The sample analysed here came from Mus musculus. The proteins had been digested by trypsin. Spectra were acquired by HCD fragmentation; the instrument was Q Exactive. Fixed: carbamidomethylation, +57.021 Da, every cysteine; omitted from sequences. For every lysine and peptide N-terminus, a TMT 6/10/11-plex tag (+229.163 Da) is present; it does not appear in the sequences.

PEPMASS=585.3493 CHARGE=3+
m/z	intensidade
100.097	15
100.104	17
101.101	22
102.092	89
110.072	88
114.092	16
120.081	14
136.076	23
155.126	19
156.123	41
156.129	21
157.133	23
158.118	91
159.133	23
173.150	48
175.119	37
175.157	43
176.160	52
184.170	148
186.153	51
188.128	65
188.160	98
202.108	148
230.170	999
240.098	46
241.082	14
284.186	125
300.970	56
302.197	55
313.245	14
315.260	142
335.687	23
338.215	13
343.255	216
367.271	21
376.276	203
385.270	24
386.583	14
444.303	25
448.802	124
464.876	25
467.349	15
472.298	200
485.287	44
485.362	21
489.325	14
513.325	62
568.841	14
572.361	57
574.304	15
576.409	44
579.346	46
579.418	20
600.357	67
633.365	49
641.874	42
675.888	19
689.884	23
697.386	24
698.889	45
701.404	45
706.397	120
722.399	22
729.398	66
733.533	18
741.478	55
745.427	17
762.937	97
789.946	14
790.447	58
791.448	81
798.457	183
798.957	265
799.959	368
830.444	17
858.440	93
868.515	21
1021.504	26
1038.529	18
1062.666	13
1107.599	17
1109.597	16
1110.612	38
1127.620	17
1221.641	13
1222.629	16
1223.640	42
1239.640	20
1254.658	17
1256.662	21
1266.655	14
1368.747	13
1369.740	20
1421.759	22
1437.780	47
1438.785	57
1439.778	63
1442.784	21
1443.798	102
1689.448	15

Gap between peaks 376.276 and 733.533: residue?
Delta = 357.257; match: lysine (K) with a TMT 6/10/11-plex tag (residue mass 357.258).

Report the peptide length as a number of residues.
Residue count: 8.

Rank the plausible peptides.
LEQEEYKK
Est. probability: 99%
Other contenders: none found

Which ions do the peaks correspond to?
376.276 y1, 733.533 y2, 367.271 y2++, 448.802 y3++, 513.325 y4++, 641.874 y6++, 706.397 y7++, 343.255 b1, 472.298 b2, 600.357 b3, 729.398 b4, 858.440 b5, 1021.504 b6, 689.884 b7++, 568.841 y5-H2O++, 633.365 y6-NH3++, 697.386 y7-H2O++, 315.260 a1, 444.303 a2, 572.361 a3, 701.404 a4, 830.444 a5, 579.346 prec-H2O+++, 136.076 Imm-Y, 230.170 tag ion

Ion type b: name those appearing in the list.
b1, b2, b3, b4, b5, b6 and b7.

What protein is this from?
Myosin-2 (Myh2, G3UW82), residues 499 to 506; number of other genes with the same peptide: 7.

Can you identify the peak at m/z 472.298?
For m/z 472.298, the assignment is b2: the first 2 residues (LE), charge 1+.

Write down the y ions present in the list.
y1, y2, y3, y4, y6 and y7.